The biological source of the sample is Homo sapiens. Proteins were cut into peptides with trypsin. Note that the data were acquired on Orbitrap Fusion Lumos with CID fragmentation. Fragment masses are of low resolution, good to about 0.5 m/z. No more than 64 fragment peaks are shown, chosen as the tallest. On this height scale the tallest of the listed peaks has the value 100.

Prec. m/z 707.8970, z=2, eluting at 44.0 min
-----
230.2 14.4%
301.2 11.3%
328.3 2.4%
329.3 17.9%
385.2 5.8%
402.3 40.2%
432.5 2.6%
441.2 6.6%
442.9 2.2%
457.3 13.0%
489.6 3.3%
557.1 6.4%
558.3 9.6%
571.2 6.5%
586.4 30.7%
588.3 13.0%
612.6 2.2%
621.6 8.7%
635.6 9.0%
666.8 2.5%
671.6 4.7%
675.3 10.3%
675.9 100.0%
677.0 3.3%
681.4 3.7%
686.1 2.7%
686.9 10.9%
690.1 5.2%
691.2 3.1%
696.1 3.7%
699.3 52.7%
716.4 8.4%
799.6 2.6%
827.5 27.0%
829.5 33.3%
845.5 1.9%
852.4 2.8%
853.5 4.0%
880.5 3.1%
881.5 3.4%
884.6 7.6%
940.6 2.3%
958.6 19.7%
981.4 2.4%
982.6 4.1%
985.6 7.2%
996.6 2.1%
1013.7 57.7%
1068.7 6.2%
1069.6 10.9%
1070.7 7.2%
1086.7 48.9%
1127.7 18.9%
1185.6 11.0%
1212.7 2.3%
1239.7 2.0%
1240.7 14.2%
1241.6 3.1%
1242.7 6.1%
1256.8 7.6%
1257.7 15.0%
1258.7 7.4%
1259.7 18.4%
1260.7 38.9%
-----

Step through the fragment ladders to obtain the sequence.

Precursor record: m/z 707.8970 | charge 2+ | neutral mass 1413.779 Da.

The y ladder begins at 19.018 (water plus a proton) and is read from the C-terminus:
y 402.3: +383.3 = an unresolved gap
y 588.3: +186.0 = possibly W, or A + D, or E + G, or S + V
y 716.4: +128.1 = Q
y 829.5: +113.1 = L/I
y 958.6: +129.1 = E
y 1086.7: +128.1 = Q
Beyond the last y ion, up to the whole peptide (MH+): 328.1 = V with the terminal +229.16

b-ion series, N-terminus onward, starting at 1.007 (a proton):
b1 329.3: +328.3 = V with the terminal +229.16
b2 457.3: +128.0 = Q
b3 586.4: +129.1 = E
b5 827.5: +241.1 = possibly L/I + Q
b6 884.6: +57.1 = G
b7 1013.7: +129.1 = E
b 1127.7: +114.0 = maybe N, or G + G
b 1240.7: +113.0 = L/I
The whole peptide (MH+ - H2O) lies 156.1 above the last b ion, matching R

Reading, N- to C-terminus: [+229.1629]-VQELQGE<gap 114.0>LR (unresolved stretches are given as masses). L = Leu or Ile.

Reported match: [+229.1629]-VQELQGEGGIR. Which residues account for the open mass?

114.0 Da is GG, whose residues add up to 114.043.
Total: 1413.778 Da calculated, 1413.779 Da from the precursor.

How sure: 99%
Peaks accounted for: 402.3 y4; 588.3 y6 +GE; 716.4 y7 +Q; 829.5 y8 +L; 958.6 y9 +E; 1086.7 y10 +Q; 329.3 b1 +[+229.1629]-V; 457.3 b2 +Q; 586.4 b3 +E; 827.5 b5 +LQ; 884.6 b6 +G; 1013.7 b7 +E; 1127.7 b9 +GG; 1240.7 b10 +I; 328.3 y3-NH3; 385.2 y4-NH3; 940.6 y9-H2O; 1068.7 y10-H2O; 1069.6 y10-NH3; 681.4 b4-H2O; 996.6 b7-NH3; 301.2 a1; 558.3 a3; 799.6 a5; 985.6 a7; 1212.7 a10; 699.3 precursor-H2O(2+); 1241.6 b10 isotope